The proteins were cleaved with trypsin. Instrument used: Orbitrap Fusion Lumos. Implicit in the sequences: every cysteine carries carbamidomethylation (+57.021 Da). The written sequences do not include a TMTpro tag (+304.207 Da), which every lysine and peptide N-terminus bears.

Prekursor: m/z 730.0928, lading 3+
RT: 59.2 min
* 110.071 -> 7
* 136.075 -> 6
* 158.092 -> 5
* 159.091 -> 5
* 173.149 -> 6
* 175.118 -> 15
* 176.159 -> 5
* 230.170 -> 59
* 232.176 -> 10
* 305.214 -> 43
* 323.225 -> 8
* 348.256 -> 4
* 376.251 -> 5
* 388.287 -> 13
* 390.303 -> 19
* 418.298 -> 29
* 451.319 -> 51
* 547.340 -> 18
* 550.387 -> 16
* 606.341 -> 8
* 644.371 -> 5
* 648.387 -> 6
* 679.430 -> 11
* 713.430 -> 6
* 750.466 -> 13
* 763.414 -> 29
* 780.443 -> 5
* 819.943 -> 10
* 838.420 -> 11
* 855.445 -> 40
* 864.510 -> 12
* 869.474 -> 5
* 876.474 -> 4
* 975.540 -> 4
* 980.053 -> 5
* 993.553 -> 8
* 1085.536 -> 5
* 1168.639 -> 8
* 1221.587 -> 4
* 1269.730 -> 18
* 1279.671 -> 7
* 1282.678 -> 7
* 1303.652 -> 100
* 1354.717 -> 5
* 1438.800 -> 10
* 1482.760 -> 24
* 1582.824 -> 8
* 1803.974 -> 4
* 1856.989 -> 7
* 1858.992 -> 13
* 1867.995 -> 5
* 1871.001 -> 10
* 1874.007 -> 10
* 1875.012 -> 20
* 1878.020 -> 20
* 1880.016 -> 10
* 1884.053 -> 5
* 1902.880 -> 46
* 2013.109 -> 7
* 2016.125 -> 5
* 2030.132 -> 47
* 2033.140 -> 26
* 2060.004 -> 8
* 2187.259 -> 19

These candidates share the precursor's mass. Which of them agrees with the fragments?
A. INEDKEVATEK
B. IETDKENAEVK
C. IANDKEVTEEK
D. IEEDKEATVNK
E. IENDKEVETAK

Option B: IETDKENAEVK. b and y ions matched: 3 for A, 14 for B, 3 for C, 4 for D and 4 for E.

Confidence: confident
Peak labels:
451.319	y1
305.214	intact tag
763.414	b4
418.298	b1
390.303	a1
547.340	b2
550.387	y2
750.466	y4
864.510	y5
679.430	y3
819.943	b9^2+
1438.800	b7
993.553	y6
713.430	y7^2+
648.387	b3
869.474	b10^2+
975.540	y6-H2O